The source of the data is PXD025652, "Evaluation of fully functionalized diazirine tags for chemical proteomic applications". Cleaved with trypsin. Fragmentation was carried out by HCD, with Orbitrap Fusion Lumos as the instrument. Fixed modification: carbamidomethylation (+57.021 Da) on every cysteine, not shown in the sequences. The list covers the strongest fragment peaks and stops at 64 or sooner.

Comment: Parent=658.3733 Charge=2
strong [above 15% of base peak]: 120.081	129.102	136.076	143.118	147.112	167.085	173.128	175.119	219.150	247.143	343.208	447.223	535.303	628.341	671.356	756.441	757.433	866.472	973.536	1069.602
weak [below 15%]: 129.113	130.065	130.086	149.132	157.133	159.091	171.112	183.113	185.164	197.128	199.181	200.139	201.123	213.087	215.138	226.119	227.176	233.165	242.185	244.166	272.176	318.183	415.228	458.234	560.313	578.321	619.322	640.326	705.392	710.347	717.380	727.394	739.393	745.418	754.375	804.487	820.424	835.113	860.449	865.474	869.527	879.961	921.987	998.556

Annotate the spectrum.
y1 at 175.12, y3 at 343.21, y4 at 458.23, y6 at 628.34, y7 at 756.44, y8 at 869.53, y9 at 998.56, y10 at 1069.60, y10++ at 535.30, b2 at 247.14, b3 at 318.18, b4 at 447.22, b5 at 560.31, b7 at 745.42, b9 at 973.54, a2 at 219.15, Imm-F at 120.08, Imm-R at 129.11

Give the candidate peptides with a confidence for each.
FVAELKGLDPAR
Probability: 99%

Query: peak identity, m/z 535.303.
At m/z 535.303 the ion is y10++, which denotes the last 10 residues (AELKGLDPAR), charge 2+.

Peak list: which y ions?
y1, y3, y4, y6, y7, y8, y9 and y10.